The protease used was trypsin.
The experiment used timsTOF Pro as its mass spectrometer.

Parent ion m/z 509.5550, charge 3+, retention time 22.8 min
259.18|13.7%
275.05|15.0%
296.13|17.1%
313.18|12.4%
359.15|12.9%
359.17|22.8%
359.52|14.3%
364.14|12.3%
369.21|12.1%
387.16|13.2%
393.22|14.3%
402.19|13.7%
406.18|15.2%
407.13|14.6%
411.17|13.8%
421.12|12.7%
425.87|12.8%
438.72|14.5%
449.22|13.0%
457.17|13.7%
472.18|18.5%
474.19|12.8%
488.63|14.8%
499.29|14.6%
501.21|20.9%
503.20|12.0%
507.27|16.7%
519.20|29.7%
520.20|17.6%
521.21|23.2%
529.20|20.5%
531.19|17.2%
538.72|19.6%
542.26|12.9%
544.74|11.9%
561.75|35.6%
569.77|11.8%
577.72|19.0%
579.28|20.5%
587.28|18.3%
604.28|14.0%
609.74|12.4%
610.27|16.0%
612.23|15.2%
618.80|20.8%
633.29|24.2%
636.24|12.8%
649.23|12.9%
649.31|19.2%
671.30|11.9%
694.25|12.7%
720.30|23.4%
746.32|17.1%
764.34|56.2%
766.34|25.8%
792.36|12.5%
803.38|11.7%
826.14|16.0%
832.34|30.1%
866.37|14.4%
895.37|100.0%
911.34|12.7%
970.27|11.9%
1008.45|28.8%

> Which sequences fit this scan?
C(+57.02)MINLMDKDDSGK (confidence 0.99)

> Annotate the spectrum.
359.15 DKD internal; 406.18 y4; 503.20 y5-H2O; 519.20 b4; 521.21 y5; 561.75 y10²⁺; 609.74 b10-H2O²⁺; 649.31 y6; 746.32 y7-H2O; 764.34 y7; 895.37 y8; 1008.45 y9